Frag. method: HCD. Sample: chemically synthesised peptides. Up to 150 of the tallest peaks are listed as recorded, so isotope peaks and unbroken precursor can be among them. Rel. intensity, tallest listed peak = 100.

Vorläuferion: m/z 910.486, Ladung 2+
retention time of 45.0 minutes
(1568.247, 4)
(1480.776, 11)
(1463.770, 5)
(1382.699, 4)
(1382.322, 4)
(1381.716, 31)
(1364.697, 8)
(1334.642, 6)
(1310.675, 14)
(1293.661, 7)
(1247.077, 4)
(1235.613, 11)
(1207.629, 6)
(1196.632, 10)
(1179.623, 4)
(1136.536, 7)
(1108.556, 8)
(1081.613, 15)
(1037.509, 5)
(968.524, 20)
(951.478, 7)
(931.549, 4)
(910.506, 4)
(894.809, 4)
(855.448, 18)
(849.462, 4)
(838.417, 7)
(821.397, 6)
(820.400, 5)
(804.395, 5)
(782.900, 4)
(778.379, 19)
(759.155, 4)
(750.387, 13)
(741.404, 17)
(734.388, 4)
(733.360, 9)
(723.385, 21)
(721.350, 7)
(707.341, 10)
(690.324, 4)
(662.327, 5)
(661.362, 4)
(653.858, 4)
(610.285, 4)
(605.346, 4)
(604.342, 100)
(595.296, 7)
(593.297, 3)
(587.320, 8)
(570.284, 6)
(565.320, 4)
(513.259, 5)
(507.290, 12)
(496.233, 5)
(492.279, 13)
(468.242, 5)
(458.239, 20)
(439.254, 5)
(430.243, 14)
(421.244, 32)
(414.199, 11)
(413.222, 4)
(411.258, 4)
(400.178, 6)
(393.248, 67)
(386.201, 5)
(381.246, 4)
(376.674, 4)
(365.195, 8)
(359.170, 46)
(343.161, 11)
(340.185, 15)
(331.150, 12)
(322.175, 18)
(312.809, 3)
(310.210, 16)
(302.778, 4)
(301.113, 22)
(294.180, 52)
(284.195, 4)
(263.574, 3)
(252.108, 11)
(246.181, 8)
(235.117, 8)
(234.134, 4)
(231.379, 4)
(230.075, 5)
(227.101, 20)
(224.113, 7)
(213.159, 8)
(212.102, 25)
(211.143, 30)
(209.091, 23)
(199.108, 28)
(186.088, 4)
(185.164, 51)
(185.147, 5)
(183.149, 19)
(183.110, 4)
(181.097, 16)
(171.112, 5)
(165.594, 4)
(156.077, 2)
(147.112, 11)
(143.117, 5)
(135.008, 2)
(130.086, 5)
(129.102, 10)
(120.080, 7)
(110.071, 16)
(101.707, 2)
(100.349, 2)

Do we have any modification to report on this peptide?
No modification to report.

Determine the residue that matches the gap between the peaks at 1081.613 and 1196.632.
It works out to 115.019, which fits aspartate (D) (residue mass 115.027).

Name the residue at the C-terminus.
It is lysine (K).

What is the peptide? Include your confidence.
EPLVANDILNHPNFVK
Assignment confidence: 0.99

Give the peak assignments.
- 110.071: imm(H)
- 120.080: imm(F)
- 129.102: y1-H2O
- 130.086: y1-NH3
- 143.117: internal VA-CO
- 147.112: y1
- 171.112: internal VA
- 183.149: internal PL-CO
- 185.164: internal LV-CO
- 186.088: internal AN
- 199.108: a2
- 209.091: b2-H2O
- 211.143: internal PL
- 212.102: internal PN
- 213.159: internal LV
- 224.113: internal NH-CO
- 227.101: b2
- 230.075: internal ND
- 235.117: internal HP
- 246.181: y2
- 252.108: internal NH
- 284.195: internal LVA
- 301.113: internal AND
- 310.210: internal PLV
- 322.175: b3-H2O
- 340.185: b3
- 343.161: internal NDI
- 359.170: internal PNF
- 381.246: internal PLVA
- 393.248: y3
- 400.178: internal VAND
- 411.258: a4
- 414.199: internal ANDI
- 421.244: b4-H2O
- 439.254: b4
- 458.239: internal PNFV
- 492.279: b5-H2O
- 507.290: y4
- 587.320: y5-NH3
- 604.342: y5
- 605.346: y5 13C
- 721.350: b7-H2O
- 741.404: y6
- 838.417: y7-NH3
- 855.448: y7
- 968.524: y8
- 1081.613: y9
- 1179.623: y10-NH3
- 1196.632: y10
- 1293.661: y11-NH3
- 1310.675: y11
- 1364.697: y12-NH3
- 1381.716: y12
- 1463.770: y13-NH3
- 1480.776: y13

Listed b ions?
b2, b3 and b4.

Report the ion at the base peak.
Ion: y5. m/z: 604.342. Corresponds to the last 5 residues (PNFVK), charge 1+.